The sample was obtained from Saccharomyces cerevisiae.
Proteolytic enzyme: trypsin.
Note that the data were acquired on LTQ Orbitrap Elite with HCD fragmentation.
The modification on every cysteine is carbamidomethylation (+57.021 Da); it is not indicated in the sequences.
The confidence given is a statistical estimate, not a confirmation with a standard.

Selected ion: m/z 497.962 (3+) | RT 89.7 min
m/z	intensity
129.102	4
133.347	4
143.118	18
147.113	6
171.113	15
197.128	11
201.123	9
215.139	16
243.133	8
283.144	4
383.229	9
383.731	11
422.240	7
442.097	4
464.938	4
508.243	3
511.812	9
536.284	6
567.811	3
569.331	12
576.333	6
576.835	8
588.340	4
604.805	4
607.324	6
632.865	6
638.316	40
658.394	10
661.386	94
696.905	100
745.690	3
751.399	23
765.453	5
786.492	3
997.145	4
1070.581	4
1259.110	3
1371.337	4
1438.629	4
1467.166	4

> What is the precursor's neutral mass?
By the relation M = (m/z − 1.00728) × 3, M is 1490.864 Da.

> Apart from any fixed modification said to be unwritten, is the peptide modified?
None.

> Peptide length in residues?
It has 14 residues.

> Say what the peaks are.
147.113,y1
658.394,y6
786.492,y7
511.812,y9(2+)
576.333,y10(2+)
661.386,y12(2+)
696.905,y13(2+)
464.938,y13(3+)
171.113,b2
607.324,b6
129.102,y1-H2O
143.118,a2
215.139,int. IE-CO
243.133,int. IE
576.835,y10(2+) isotope

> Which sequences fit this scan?
VAGIEHVKPPGFIK [99%]